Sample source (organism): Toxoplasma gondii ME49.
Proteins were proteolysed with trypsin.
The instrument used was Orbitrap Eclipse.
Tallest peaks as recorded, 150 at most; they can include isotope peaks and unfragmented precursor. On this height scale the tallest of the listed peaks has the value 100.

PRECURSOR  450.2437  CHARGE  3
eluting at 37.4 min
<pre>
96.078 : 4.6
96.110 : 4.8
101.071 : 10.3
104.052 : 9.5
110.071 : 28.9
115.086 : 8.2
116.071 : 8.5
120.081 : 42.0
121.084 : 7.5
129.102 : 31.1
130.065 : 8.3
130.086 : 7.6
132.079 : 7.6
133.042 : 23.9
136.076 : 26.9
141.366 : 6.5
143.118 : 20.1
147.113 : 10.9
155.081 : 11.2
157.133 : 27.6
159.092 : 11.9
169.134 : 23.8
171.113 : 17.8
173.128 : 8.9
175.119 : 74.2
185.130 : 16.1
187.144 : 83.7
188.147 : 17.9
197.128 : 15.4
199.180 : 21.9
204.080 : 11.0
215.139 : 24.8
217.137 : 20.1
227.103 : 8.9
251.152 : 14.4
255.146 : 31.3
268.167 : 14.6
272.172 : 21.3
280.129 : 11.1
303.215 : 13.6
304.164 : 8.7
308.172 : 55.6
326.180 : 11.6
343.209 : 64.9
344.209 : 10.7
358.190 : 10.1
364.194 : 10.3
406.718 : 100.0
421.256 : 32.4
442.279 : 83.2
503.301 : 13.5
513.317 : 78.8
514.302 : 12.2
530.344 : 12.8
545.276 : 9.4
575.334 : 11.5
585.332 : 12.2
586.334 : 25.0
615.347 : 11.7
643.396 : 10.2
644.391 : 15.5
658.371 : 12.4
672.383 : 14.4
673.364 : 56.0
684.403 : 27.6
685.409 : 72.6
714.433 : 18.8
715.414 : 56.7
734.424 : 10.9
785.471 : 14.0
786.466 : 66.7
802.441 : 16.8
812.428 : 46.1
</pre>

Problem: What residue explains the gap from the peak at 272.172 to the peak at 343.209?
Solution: Spacing 71.037 -> alanine (A), residue mass 71.037.

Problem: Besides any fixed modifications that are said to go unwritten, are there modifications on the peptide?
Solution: Yes - carbamidomethylation on C8.

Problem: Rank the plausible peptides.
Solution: AVHIPGTC[+57.0215]AVAPR (99%)

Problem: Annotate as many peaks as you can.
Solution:
* 110.071 = Imm-H
* 133.042 = Imm-C(cam)
* 143.118 = a2
* 171.113 = b2
* 175.119 = y1
* 255.146 = y2-NH3
* 268.167 = int. IPG
* 272.172 = y2
* 308.172 = b3
* 326.180 = y3-NH3
* 343.209 = y3
* 421.256 = b4
* 442.279 = y4
* 513.317 = y5
* 575.334 = b6
* 658.371 = b7-H2O

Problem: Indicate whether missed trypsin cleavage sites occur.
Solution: No, none.

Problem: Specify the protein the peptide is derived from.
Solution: Amino acid transporter transmembrane domain-containing protein (TGME49_309910, S8EV35), residues 728 to 740.

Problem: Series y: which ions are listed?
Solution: y1, y2, y3, y4 and y5.

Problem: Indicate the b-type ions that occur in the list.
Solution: b2, b3, b4 and b6.